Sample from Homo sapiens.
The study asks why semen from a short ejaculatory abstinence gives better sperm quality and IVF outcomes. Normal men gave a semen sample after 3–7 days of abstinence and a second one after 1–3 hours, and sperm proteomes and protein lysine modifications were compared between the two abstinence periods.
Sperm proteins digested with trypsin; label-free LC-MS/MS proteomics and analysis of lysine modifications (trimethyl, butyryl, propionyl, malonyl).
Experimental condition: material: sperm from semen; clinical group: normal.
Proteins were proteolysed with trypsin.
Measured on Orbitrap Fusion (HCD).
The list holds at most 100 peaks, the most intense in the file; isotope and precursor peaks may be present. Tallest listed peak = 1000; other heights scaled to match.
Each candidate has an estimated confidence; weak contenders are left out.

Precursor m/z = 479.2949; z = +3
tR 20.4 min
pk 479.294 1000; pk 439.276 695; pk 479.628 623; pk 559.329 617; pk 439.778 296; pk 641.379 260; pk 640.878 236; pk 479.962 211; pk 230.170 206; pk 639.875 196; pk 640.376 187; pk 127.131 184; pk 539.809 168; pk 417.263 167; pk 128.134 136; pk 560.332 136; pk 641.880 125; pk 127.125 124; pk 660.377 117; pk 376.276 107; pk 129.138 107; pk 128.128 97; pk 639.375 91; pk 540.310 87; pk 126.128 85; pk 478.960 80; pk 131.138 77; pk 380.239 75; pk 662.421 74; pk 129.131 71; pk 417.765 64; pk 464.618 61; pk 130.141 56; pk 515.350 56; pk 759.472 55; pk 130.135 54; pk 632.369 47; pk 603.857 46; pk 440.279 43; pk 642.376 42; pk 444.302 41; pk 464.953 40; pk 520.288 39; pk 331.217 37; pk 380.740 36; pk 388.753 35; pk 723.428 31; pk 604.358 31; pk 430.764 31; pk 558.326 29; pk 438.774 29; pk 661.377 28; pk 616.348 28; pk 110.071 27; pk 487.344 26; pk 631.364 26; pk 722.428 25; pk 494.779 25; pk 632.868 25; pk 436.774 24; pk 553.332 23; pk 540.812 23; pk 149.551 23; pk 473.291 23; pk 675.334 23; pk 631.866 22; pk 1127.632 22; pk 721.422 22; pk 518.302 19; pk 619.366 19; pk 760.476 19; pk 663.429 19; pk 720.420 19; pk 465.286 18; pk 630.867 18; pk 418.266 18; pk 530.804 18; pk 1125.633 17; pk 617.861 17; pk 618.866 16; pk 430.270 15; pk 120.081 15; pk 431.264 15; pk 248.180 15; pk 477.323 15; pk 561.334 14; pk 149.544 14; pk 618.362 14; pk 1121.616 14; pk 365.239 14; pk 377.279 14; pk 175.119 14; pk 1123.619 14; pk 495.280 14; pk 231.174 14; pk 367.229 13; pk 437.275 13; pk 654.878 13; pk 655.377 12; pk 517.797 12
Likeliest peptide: [TMT6plex]-TLDTPFRK[TMT6plex]
Probability correct: 99%
Matched intensity: 67%
Bond coverage: 5 of 7
Species: Homo sapiens
Measured neutral mass: 1434.863 Da
Residues the ladder does not order: P5-R7
Matched peaks:
y1	376.28
y4^2	388.75
y5^2	439.28
y7^2	553.33
b1	331.22
b2	444.30
b3	559.33
b4	660.38
b7^2	530.80
y2-17	515.35
y3-17	662.42
y4-17	759.47
y4-17^2	380.24
y5-18^2	430.27
y5-17^2	430.76
prec-18^3	473.29
prec^3	479.29
imm F	120.08
intact tag	230.17
reporter ion	126.13
reporter ion	127.13
reporter ion	127.13
reporter ion	128.13
reporter ion	128.13
reporter ion	129.13
reporter ion	129.14
reporter ion	130.14
reporter ion	130.14
reporter ion	131.14
intact tag M+1	231.17
y1 M+1	377.28
y4-17^2 M+1	380.74
y5-17^2 M+1	431.26
y5^2 M+1	439.78
y5^2 M+2	440.28
prec^3 M+1	479.63
prec^3 M+2	479.96
b3 M+1	560.33
b3 M+2	561.33
b4 M+1	661.38
y3-17 M+1	663.43
y4-17 M+1	760.48